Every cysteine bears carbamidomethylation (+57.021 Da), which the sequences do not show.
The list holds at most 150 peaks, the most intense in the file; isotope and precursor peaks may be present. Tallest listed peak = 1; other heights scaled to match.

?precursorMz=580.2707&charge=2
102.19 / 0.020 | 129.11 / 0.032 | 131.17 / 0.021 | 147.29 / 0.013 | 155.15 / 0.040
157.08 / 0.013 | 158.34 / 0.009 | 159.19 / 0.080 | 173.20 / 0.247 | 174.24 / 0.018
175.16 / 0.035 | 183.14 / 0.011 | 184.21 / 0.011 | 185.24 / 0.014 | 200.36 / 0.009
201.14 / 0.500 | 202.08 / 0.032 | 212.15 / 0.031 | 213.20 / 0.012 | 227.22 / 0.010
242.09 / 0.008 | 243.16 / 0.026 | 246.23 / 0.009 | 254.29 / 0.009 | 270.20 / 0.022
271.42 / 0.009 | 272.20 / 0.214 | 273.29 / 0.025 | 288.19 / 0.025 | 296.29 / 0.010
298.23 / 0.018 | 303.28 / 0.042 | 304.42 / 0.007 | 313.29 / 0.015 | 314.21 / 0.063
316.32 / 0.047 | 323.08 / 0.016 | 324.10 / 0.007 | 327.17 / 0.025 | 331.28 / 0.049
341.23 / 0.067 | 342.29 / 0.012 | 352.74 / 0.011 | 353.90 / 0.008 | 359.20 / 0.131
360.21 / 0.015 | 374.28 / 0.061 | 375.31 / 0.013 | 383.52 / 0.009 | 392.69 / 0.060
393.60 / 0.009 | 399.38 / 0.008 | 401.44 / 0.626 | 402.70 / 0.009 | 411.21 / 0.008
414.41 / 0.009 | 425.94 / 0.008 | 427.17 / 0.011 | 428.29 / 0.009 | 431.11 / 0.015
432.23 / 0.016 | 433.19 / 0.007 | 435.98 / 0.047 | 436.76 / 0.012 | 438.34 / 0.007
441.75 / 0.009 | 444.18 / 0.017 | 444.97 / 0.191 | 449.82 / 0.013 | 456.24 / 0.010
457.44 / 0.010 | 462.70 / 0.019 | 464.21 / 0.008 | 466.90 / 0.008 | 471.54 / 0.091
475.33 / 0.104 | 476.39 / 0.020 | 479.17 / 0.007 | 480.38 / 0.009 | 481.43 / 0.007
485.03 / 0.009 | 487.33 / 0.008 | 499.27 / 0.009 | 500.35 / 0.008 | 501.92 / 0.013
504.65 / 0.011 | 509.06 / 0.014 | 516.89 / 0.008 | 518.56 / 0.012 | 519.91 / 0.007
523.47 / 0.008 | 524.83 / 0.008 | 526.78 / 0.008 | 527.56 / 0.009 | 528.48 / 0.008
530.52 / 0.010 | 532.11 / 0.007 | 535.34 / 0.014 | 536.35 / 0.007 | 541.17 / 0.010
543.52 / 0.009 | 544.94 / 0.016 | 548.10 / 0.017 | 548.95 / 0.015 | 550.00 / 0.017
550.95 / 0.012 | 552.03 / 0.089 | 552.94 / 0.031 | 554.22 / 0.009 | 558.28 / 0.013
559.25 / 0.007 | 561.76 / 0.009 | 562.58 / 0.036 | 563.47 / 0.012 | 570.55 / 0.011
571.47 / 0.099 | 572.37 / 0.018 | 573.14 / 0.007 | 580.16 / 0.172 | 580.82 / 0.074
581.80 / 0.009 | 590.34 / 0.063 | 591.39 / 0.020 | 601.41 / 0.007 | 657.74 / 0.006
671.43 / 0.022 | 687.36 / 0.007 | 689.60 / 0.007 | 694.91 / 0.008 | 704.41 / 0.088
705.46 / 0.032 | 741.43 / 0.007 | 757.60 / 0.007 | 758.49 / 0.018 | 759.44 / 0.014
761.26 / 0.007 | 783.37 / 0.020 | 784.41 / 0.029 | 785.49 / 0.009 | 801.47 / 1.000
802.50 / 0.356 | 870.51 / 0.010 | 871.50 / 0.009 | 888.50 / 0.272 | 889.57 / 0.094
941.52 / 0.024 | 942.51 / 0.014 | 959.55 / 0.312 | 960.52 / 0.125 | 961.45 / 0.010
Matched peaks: y8-H2O (783.37)
Likeliest peptide: AEASPNDTAGAR [60%]; else other [40%]

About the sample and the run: Recorded for this sample: run type: standard. Precursor fragmentation: HCD. No biological sample was used; the peptides were synthesised.